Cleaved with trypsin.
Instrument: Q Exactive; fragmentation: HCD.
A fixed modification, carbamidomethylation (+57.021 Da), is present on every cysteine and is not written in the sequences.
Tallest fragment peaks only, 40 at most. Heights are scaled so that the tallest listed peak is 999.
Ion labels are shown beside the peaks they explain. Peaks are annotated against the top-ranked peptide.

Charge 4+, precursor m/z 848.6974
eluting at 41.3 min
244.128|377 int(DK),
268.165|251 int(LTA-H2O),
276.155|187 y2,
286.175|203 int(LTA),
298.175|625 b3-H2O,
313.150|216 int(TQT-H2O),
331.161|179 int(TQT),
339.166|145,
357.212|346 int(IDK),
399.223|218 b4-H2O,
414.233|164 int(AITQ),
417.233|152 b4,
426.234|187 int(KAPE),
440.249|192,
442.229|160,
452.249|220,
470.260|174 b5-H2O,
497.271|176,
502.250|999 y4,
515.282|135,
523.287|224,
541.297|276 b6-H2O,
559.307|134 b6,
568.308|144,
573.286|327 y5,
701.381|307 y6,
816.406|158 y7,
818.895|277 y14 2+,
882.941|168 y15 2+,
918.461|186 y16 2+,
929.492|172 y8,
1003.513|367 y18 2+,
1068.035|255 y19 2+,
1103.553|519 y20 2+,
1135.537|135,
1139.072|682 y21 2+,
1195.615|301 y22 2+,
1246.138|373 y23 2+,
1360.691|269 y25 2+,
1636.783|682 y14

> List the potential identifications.
TTLTAAITQTLAAEGLAKPQGYFDIDKAPEEK, probability 0.99

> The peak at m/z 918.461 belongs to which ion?
m/z 918.461 represents y16 2+, namely the last 16 residues (AKPQGYFDIDKAPEEK), charge 2+.

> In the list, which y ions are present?
y2, y4, y5, y6, y7, y8, y14, y15, y16, y18, y19, y20, y21, y22, y23 and y25.

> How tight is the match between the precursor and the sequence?
m/z (calc) = 848.6962; error = +1.4 ppm.

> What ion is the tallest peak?
It is y4 at m/z 502.250: the last 4 residues (PEEK), charge 1+.